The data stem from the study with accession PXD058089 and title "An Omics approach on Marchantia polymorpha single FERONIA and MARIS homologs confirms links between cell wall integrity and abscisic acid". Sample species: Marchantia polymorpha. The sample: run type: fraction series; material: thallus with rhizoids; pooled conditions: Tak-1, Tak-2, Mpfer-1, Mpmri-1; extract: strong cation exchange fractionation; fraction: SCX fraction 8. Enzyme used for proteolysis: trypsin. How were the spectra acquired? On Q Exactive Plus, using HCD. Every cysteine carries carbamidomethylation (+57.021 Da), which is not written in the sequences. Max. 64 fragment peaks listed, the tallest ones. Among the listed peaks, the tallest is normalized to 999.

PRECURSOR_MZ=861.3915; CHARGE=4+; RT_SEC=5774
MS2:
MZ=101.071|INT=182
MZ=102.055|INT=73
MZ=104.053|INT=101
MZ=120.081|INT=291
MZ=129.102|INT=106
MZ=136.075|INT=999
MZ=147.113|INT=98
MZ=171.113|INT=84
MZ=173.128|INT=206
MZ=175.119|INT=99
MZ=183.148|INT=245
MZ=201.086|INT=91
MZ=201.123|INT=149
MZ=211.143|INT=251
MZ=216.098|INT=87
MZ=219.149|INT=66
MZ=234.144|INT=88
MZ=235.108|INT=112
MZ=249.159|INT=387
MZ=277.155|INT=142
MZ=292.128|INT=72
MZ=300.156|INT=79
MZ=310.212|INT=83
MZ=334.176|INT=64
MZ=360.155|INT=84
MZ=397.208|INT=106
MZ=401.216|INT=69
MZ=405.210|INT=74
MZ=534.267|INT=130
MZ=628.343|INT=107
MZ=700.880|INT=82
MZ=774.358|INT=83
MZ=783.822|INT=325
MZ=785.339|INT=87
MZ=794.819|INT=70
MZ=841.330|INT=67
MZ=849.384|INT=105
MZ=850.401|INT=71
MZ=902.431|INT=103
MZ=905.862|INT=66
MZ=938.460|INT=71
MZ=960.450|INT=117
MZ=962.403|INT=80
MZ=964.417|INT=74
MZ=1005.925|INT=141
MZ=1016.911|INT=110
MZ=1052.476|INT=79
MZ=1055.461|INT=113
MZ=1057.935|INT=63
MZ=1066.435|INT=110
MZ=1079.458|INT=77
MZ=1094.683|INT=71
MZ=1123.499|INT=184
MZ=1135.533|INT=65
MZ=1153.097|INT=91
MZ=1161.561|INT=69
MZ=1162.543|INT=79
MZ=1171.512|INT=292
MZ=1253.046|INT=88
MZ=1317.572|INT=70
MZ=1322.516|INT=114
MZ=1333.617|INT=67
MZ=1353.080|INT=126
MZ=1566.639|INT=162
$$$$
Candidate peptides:
1. LYQSFVAEYPIVSIEDPFDQDDWEHYSK + a sodium ion in place of a proton (+21.982 Da) (site open) (probable)
Neutral mass: 3441.537 Da
Labelled peaks:
101.07 Q immonium
102.06 E immonium
120.08 F immonium
129.10 y1-18
136.08 Y immonium
147.11 y1
171.11 internal VA
173.13 internal SI-28
183.15 internal PI-28
201.12 internal SI
211.14 internal PI
216.10 internal QS
234.14 y2
235.11 internal SF
249.16 a2
277.16 b2
292.13 internal YQ
310.21 internal PIV
334.18 internal SFV
360.16 internal DPF
397.21 y3
405.21 b3
534.27 y4
783.82 y12^2+
841.33 y13^2+
849.38 y6
905.86 y14^2+
960.45 b8
962.40 y15^2+
964.42 y7
1005.93 y16^2+
1055.46 y17^2+
1079.46 y8
1123.50 b9
1317.57 y21^2+
1322.52 y10
1353.08 y22^2+
1566.64 y12